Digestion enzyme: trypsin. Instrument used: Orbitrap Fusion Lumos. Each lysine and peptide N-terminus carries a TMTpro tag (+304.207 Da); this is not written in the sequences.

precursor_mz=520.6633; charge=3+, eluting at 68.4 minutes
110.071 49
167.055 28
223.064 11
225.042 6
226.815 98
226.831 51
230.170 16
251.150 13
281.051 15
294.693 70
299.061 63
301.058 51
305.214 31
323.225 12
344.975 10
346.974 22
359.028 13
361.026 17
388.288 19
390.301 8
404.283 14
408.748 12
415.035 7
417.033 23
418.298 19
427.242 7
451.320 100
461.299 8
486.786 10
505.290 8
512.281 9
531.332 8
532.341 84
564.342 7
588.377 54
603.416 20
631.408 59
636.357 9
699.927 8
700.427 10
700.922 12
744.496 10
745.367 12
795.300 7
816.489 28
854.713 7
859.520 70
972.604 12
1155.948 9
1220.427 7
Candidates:
* LNVIDLHK | 0.99
Modifications: only the fixed ones
Molecular formula: C59[13C]14H124N14[15N]4O18
Theoretical neutral mass: 1558.9692 Da
Explained intensity: 51%
Bond coverage: 7 of 7
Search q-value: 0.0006
Fragment ions: H immonium = 110.071, LH internal = 251.150, y2²⁺ = 294.693, tag ion = 305.214, a1 = 390.301, y4²⁺ = 408.748, b1 = 418.298, y1 = 451.320, b2 = 532.341, y2 = 588.377, a3 = 603.416, b3 = 631.408, b4 = 744.496, y4 = 816.489, b5 = 859.520, b6 = 972.604